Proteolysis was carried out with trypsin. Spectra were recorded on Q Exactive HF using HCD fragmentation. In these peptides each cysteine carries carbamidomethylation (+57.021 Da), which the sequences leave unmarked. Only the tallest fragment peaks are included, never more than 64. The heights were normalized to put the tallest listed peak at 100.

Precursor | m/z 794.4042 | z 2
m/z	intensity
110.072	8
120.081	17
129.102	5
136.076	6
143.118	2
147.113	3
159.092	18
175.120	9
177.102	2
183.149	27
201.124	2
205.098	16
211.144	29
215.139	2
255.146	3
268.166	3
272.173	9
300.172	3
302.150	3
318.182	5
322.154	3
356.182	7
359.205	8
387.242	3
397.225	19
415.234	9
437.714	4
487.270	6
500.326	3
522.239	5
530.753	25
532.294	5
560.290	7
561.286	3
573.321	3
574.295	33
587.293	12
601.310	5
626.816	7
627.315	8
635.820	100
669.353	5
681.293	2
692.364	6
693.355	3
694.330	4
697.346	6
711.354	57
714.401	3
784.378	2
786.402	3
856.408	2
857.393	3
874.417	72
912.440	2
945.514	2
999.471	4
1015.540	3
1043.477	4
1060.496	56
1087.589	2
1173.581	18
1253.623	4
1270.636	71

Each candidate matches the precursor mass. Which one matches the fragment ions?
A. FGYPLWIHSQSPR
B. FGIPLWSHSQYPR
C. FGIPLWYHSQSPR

Answer C: FGIPLWYHSQSPR. Matches among the b and y ions: 9 for A, 15 for B and 19 for C.

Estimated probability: 0.99
Interpreted peaks:
175.120,y1 +R
272.173,y2 +P
359.205,y3 +S
574.295,y5 +SQ
711.354,y6 +H
356.182,y6(2+)
874.417,y7 +Y
437.714,y7(2+)
1060.496,y8 +W
530.753,y8(2+)
1173.581,y9 +L
587.293,y9(2+)
1270.636,y10 +P
635.820,y10(2+)
692.364,y11(2+) +I
205.098,b2 +FG
318.182,b3 +I
415.234,b4 +P
714.401,b6 +LW
255.146,y2-17
694.330,y6-17
856.408,y7-18
857.393,y7-17
1043.477,y8-17
522.239,y8-17(2+)
626.816,y10-18(2+)
627.315,y10-17(2+)
300.172,b3-18
397.225,b4-18
177.102,a2
387.242,a4
183.149,IP-28 internal
211.144,IP internal
268.166,GIP internal
560.290,PLWY internal
697.346,PLWYH internal
784.378,PLWYHS internal
110.072,imm H
120.081,imm F
136.076,imm Y
159.092,imm W